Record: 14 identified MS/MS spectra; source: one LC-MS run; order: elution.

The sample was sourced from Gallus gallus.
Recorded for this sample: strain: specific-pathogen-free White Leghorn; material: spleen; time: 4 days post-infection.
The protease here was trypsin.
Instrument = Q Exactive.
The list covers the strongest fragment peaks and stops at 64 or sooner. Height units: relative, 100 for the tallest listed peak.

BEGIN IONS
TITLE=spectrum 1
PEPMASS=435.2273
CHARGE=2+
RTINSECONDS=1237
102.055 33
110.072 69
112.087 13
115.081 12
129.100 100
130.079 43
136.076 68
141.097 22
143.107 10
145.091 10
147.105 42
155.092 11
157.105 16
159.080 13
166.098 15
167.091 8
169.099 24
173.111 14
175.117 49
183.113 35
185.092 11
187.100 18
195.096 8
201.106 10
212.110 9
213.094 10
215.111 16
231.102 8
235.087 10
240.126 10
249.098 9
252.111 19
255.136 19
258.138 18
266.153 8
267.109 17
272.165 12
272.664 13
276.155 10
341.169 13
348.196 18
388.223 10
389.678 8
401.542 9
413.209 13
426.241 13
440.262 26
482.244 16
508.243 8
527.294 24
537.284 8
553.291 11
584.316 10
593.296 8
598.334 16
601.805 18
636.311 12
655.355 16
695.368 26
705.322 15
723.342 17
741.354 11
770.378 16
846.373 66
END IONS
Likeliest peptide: VDAASPGPR [high, 90%]
Formula: C36H60N12O13
Theoretical neutral mass: 868.4403 Da
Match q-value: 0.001
Measured neutral mass: 868.440 Da
Ion assignments:
Imm-R-NH3 112.09
y1+ 175.12
y4+ 426.24
y6+ 584.32
y7+ 655.36
y8+ 770.38

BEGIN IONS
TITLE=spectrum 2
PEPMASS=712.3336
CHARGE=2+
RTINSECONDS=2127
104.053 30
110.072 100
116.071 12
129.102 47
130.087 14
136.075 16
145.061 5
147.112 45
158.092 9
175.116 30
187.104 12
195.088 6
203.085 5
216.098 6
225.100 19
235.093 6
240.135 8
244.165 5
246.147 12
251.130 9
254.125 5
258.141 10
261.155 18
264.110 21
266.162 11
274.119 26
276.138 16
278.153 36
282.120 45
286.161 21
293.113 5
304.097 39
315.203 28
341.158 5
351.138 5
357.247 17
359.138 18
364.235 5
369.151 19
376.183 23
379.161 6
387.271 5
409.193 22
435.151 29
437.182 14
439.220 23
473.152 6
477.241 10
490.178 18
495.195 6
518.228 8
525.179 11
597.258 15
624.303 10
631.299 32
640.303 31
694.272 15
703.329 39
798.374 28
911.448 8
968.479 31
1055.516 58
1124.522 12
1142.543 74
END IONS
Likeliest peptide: SGHSSGLSSFGSGTR [very high, 99%]
Formula: C57H90N20O23
Theoretical neutral mass: 1422.6488 Da
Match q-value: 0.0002
Measured neutral mass: 1422.653 Da
Ion assignments:
Imm-H 110.07
b2+ 145.06
y1-NH3+ 158.09
y1+ 175.12
int. GH 195.09
int. HS 225.10
a3+ 254.13
b3-H2O+ 264.11
b3+ 282.12
a4+ 341.16
b4-H2O+ 351.14
b4+ 369.15
int. SSFG 379.16
y5+ 477.24
b6-H2O+ 495.20
y6+ 624.30
y13-H2O++ 631.30
y13++ 640.30
prec-H2O++ 703.33
y8+ 798.37
y9+ 911.45
y10+ 968.48
y11+ 1055.52
y12-H2O+ 1124.52
y12+ 1142.54

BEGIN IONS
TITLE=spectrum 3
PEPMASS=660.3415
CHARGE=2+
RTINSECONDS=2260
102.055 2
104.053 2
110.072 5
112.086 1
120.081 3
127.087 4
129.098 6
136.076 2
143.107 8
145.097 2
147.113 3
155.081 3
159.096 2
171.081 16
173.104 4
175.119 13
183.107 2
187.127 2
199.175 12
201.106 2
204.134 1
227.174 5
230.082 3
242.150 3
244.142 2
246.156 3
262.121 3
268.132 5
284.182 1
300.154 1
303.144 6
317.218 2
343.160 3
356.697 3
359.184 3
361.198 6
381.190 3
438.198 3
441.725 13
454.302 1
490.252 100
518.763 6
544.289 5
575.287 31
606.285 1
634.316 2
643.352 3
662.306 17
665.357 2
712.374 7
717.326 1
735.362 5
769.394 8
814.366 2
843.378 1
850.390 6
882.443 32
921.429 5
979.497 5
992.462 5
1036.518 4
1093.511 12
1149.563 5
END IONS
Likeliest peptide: LITAADTTTEQR [high, 90%]
Formula: C54H94N16O22
Theoretical neutral mass: 1318.6729 Da
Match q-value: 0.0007
Measured neutral mass: 1318.668 Da
Ion assignments:
Imm-E 102.06
Imm-R-NH3 112.09
y1+ 175.12
b2+ 227.17
y6-H2O++ 359.18
y5+ 634.32
y6+ 735.36
y7+ 850.39
y8+ 921.43
y9+ 992.46
y10+ 1093.51

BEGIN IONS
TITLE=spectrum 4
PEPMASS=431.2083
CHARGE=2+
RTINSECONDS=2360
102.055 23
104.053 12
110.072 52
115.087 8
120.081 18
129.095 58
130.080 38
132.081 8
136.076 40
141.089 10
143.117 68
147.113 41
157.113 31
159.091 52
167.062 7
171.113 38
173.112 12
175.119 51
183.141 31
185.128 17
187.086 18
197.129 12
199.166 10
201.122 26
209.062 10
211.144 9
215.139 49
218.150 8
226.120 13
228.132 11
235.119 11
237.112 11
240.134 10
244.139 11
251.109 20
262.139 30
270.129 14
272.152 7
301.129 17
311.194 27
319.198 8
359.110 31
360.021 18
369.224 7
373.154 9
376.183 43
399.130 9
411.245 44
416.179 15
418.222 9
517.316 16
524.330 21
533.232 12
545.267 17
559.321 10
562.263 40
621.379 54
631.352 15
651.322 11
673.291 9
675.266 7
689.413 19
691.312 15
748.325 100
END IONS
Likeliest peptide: LGEWNDK [very high, 99%]
Formula: C38H56N10O13
Theoretical neutral mass: 860.4028 Da
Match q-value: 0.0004
Measured neutral mass: 860.402 Da
Ion assignments:
Imm-E 102.06
a2+ 143.12
y1+ 147.11
Imm-W 159.09
b2+ 171.11
y2+ 262.14
y3+ 376.18
y4+ 562.26
y5-H2O+ 673.29
y6+ 748.33

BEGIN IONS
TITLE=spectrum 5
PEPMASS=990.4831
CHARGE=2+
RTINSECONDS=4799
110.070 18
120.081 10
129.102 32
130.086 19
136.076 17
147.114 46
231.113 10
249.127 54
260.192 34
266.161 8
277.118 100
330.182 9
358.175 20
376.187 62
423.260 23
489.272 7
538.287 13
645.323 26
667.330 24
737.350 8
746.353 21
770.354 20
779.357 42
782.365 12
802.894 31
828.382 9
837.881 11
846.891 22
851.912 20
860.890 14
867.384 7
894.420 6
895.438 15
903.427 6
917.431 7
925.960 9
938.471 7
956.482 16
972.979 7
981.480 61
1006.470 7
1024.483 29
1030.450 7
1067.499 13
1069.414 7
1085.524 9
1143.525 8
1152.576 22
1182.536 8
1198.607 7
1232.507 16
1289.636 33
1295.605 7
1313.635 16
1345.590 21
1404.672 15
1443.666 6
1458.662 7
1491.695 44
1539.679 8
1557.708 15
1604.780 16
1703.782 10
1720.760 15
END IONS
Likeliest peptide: EFVISDHKELDEDYIK [very high, 99%]
Formula: C89H134N20O31
Theoretical neutral mass: 1978.9524 Da
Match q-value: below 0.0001
Measured neutral mass: 1978.952 Da
Ion assignments:
Imm-H 110.07
Imm-F 120.08
y1-H2O+ 129.10
y1-NH3+ 130.09
Imm-Y 136.08
y1+ 147.11
int. HK 266.16
b2+ 277.12
b3-H2O+ 358.18
b3+ 376.19
y3+ 423.26
b4+ 489.27
y4+ 538.29
y10++ 645.32
y5+ 667.33
y12-H2O++ 737.35
y12++ 746.35
b13-H2O++ 770.35
b13++ 779.36
y6+ 782.37
y13++ 802.89
b7+ 828.38
b14++ 860.89
y7+ 895.44
b15++ 917.43
y15++ 925.96
b8-H2O+ 938.47
b8+ 956.48
prec-H2O++ 981.48
y8-H2O+ 1006.47
y8+ 1024.48
b9+ 1085.52
y9+ 1152.58
b10+ 1198.61
y10+ 1289.64
b11+ 1313.64
y11+ 1404.67
y12+ 1491.70
b13+ 1557.71
y13+ 1604.78
b14+ 1720.76

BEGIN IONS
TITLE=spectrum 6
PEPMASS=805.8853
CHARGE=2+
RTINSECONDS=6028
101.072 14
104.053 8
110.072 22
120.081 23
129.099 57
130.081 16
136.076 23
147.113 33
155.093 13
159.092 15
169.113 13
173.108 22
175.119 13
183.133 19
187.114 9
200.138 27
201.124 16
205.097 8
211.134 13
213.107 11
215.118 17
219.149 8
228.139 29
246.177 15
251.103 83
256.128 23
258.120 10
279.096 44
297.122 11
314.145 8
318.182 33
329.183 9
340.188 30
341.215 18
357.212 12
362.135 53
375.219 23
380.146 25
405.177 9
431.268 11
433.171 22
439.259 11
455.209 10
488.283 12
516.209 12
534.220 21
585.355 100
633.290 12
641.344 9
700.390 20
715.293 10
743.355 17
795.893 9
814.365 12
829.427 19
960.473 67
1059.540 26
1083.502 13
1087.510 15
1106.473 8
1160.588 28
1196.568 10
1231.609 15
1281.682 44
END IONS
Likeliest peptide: DYTATVMEDPIEVK [very high, 99%]
Formula: C70H111N15O26S
Theoretical neutral mass: 1609.7545 Da
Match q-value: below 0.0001
Measured neutral mass: 1609.756 Da
Ion assignments:
Imm-M 104.05
Imm-Y 136.08
y1+ 147.11
int. TV 201.12
y2+ 246.18
a2+ 251.10
b2+ 279.10
int. PIE 340.19
y3-H2O+ 357.21
b3-H2O+ 362.14
y3+ 375.22
b3+ 380.15
b4-H2O+ 433.17
int. EDPI 455.21
b5-H2O+ 534.22
y5+ 585.36
b6-H2O+ 633.29
y6+ 700.39
y7+ 829.43
y8+ 960.47
y9+ 1059.54
y10+ 1160.59
y11+ 1231.61

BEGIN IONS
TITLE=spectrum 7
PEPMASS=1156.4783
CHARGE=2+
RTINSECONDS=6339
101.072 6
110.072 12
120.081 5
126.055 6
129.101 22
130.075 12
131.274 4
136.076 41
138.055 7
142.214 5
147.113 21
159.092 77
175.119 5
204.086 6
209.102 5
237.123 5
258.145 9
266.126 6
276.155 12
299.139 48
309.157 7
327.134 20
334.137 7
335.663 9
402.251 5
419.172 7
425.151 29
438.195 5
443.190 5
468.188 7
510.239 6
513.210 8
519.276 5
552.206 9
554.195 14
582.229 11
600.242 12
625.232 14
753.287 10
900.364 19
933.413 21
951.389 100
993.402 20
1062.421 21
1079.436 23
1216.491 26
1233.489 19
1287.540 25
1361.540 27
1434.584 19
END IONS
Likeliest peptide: YYWSYDFAHQPTQAEC(+45.99)EK [very high, 99%]
Formula: C105H138N24O32S2
Theoretical neutral mass: 2310.9350 Da
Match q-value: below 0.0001
Measured neutral mass: 2310.942 Da
Ion assignments:
Imm-Q 101.07
Imm-H 110.07
Imm-F 120.08
y1-H2O+ 129.10
Imm-Y 136.08
y1+ 147.11
Imm-W 159.09
int. AH 209.10
y2-H2O+ 258.15
int. HQ 266.13
y2+ 276.16
a2+ 299.14
b2+ 327.13
int. DFA 334.14
y3+ 425.15
b3+ 513.21
int. WSYD 552.21
y4+ 554.20
b4-H2O+ 582.23
b4+ 600.24
y5+ 625.23
y6+ 753.29
y15++ 900.36
y8+ 951.39
y16++ 993.40
y9-NH3+ 1062.42
y9+ 1079.44
y10+ 1216.49
b9+ 1233.49
y11+ 1287.54
b10+ 1361.54

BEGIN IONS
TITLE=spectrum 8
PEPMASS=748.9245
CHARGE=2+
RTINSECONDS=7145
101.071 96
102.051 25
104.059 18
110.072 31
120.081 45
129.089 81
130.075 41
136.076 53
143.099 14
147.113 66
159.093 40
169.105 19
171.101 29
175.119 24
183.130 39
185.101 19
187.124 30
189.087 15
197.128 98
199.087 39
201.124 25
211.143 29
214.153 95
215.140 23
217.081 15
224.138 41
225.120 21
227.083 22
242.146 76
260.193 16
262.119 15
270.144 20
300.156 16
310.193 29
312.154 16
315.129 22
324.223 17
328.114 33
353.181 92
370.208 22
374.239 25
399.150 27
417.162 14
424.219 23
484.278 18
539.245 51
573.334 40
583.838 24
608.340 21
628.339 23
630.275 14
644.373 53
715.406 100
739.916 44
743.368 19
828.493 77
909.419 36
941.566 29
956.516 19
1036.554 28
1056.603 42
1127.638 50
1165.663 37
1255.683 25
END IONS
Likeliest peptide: QLQADILAAAQNLK [very high, 99%]
Formula: C65H113N19O21
Theoretical neutral mass: 1495.8358 Da
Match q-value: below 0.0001
Measured neutral mass: 1495.834 Da
Ion assignments:
a1+ 101.07
y1+ 147.11
a2+ 214.15
b2-H2O+ 224.14
b2-NH3+ 225.12
b2+ 242.15
y2+ 260.19
int. ADI 300.16
int. QAD 315.13
b3-NH3+ 353.18
b3+ 370.21
y3+ 374.24
b4-NH3+ 424.22
b5-NH3+ 539.25
y5+ 573.33
y6+ 644.37
y7+ 715.41
prec-H2O++ 739.92
y8+ 828.49
y9+ 941.57
y10+ 1056.60
y11+ 1127.64
y12+ 1255.68

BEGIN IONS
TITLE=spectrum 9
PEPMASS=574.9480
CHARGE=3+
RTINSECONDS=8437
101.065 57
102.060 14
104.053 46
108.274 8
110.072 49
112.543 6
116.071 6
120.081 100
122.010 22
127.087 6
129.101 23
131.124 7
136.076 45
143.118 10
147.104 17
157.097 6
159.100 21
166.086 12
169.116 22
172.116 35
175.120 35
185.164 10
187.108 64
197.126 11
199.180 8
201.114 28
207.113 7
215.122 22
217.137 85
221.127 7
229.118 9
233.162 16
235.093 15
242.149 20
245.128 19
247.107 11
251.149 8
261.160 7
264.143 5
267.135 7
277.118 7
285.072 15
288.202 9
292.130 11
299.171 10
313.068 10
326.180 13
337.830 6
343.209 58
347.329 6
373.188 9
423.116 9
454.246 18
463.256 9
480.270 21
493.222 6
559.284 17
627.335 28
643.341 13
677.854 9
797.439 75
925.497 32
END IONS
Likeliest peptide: MLQYC(+45.99)LQGLFHPAR [very high, 99%]
Formula: C77H119N21O18S3
Theoretical neutral mass: 1721.8204 Da
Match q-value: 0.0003
Measured neutral mass: 1721.822 Da
Ion assignments:
Imm-M 104.05
Imm-H 110.07
Imm-F 120.08
Imm-Y 136.08
y1+ 175.12
a2+ 217.14
int. LF-CO 233.16
int. LQ 242.15
b2+ 245.13
int. LF 261.16
int. YC(+45.99)-CO 285.07
int. QY 292.13
int. LQG 299.17
int. YC(+45.99) 313.07
y3-NH3+ 326.18
y3+ 343.21
b3+ 373.19
y8++ 463.26
y4+ 480.27
y5+ 627.34
y7+ 797.44
y8+ 925.50

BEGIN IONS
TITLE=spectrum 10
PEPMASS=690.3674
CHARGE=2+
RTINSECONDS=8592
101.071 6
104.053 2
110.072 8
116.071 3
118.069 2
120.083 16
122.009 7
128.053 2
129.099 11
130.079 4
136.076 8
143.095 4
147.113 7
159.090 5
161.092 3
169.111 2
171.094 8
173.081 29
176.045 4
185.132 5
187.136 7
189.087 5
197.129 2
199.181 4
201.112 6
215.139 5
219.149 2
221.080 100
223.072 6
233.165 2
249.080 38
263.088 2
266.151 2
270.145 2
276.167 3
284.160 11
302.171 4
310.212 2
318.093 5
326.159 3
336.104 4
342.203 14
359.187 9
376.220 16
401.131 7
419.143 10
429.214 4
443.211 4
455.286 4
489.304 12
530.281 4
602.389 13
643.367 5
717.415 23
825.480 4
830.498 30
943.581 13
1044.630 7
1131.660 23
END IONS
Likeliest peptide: C(+45.99)VSTLLDLIQTK [very high, 99%]
Formula: C59H106N14O19S2
Theoretical neutral mass: 1378.7200 Da
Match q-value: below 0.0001
Measured neutral mass: 1378.720 Da
Ion assignments:
Imm-Q 101.07
a1+ 122.01
y1+ 147.11
int. ST-CO 161.09
int. ST 189.09
int. TL-H2O 197.13
int. TL 215.14
a2+ 221.08
int. STL-H2O 284.16
int. STL 302.17
b3-H2O+ 318.09
b3+ 336.10
int. LLD 342.20
y3+ 376.22
b4-H2O+ 419.14
int. LLDL 455.29
y4+ 489.30
y5+ 602.39
y6+ 717.42
y7+ 830.50
y8+ 943.58
y9+ 1044.63
y10+ 1131.66

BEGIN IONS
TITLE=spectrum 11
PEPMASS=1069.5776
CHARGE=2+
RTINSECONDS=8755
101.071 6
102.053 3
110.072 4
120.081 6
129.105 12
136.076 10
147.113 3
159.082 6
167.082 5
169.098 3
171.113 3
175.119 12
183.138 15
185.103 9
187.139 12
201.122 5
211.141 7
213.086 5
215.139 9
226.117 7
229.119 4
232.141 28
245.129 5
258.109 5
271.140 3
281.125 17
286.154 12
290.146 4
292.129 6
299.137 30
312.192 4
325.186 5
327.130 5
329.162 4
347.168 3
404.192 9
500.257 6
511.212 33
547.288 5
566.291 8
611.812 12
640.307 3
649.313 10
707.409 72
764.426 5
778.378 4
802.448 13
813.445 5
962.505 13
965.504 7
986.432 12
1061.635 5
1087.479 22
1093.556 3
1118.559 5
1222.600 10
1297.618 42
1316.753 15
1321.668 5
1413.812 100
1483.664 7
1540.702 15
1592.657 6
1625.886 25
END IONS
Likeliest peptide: TIPSNPDPPSAAILVVYLDR [very high, 99%]
Formula: C97H156N24O30
Theoretical neutral mass: 2137.1419 Da
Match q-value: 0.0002
Measured neutral mass: 2137.141 Da
Ion assignments:
Imm-Y 136.08
y1+ 175.12
b2+ 215.14
int. PSN-H2O 281.13
y2+ 290.15
int. PSN 299.14
b3+ 312.19
int. NPD 327.13
int. PSNPD 511.21
y4+ 566.29
y13++ 707.41
y6+ 764.43
y15++ 813.45
y18++ 962.51
y9+ 1061.64
y12+ 1316.75
y13+ 1413.81
y15+ 1625.89

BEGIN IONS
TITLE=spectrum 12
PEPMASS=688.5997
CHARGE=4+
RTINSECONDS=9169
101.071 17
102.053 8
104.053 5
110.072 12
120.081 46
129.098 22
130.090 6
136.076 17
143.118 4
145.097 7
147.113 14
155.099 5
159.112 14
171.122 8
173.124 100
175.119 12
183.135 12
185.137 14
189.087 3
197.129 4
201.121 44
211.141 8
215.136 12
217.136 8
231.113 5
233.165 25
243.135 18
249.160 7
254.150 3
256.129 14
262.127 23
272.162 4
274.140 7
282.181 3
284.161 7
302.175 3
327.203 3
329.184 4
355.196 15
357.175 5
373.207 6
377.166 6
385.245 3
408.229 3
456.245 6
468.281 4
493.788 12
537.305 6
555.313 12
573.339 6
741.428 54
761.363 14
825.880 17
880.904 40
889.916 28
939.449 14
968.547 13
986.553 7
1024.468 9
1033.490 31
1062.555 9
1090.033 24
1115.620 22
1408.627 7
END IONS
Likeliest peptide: TVTATVISTVQEIESEVKDDTKDDK [very high, 99%]
Formula: C115H195N29O48
Theoretical neutral mass: 2750.3709 Da
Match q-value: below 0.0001
Measured neutral mass: 2750.370 Da
Ion assignments:
Imm-Q 101.07
y1+ 147.11
y3++ 189.09
b2+ 201.12
int. VTA-H2O 254.15
int. TAT-H2O 256.13
int. VTA 272.16
int. TAT 274.14
b3-H2O+ 284.16
b3+ 302.18
b4-H2O+ 355.20
int. VQE 357.18
b4+ 373.21
y3+ 377.17
int. ATVI 385.25
b5-H2O+ 456.25
b6-H2O+ 555.31
y13++ 761.36
y14++ 825.88
y15-H2O++ 880.90
y15++ 889.92
y16++ 939.45
y18-H2O++ 1024.47
y18++ 1033.49
y19++ 1090.03
y12+ 1408.63

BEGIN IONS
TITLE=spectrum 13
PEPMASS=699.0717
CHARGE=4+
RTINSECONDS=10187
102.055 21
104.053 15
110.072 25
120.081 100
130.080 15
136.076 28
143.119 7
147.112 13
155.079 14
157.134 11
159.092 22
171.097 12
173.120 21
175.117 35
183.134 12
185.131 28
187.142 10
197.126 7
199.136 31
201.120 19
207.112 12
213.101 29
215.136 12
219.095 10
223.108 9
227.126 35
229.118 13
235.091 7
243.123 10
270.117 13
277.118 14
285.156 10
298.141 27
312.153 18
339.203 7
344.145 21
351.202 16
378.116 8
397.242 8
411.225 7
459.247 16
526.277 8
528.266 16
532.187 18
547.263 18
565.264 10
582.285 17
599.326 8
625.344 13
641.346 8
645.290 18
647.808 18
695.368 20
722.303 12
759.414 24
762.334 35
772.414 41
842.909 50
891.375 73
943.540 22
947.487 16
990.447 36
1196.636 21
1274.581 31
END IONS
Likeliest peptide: IC(+45.99)DPGLTSFEPEALGNLVEGMDFHR [high, 90%]
Formula: C121H185N31O39S3
Theoretical neutral mass: 2792.2608 Da
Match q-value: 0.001
Measured neutral mass: 2792.258 Da
Ion assignments:
Imm-E 102.06
Imm-M 104.05
Imm-H 110.07
Imm-F 120.08
y1+ 175.12
a2+ 235.09
int. LGN 285.16
int. PEA 298.14
b3+ 378.12
int. PEAL 411.23
y3+ 459.25
b5+ 532.19
int. PEALGN 582.29
y6+ 762.33
y15++ 842.91
y7+ 891.38
y8+ 990.45
y11+ 1274.58

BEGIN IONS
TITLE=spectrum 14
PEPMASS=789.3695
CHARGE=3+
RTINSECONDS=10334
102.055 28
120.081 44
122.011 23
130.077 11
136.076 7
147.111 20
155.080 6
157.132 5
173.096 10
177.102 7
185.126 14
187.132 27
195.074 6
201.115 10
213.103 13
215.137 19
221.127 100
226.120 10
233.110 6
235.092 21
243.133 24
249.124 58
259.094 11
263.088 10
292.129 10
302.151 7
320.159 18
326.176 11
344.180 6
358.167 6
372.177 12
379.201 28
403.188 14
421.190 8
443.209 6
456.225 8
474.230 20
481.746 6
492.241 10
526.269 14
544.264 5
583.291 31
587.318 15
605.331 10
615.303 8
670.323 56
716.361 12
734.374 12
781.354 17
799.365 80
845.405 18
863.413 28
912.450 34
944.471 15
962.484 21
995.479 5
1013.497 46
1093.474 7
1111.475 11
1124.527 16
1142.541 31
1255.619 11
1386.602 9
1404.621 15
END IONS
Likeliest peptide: TFATALEEVC(+45.99)IETIESGFMTK [very high, 99%]
Formula: C103H164N22O35S3
Theoretical neutral mass: 2365.0892 Da
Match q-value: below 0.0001
Measured neutral mass: 2365.087 Da
Ion assignments:
Imm-E 102.06
Imm-F 120.08
y1+ 147.11
a2+ 221.13
int. C(+45.99)I-CO 235.09
int. LE 243.13
b2+ 249.12
int. EE 259.09
int. C(+45.99)I 263.09
int. SGF 292.13
b3-H2O+ 302.15
b3+ 320.16
int. IET 344.18
int. LEE 372.18
y3+ 379.20
b5-H2O+ 474.23
b5+ 492.24
y4+ 526.27
y5+ 583.29
b6-H2O+ 587.32
b6+ 605.33
y6+ 670.32
b7-H2O+ 716.36
b7+ 734.37
y7-H2O+ 781.35
y7+ 799.37
b8-H2O+ 845.41
b8+ 863.41
y8+ 912.45
b9-H2O+ 944.47
b9+ 962.48
y9-H2O+ 995.48
y9+ 1013.50
b10-H2O+ 1093.47
b10+ 1111.48
y10-H2O+ 1124.53
y10+ 1142.54
y11+ 1255.62
y12-H2O+ 1386.60
y12+ 1404.62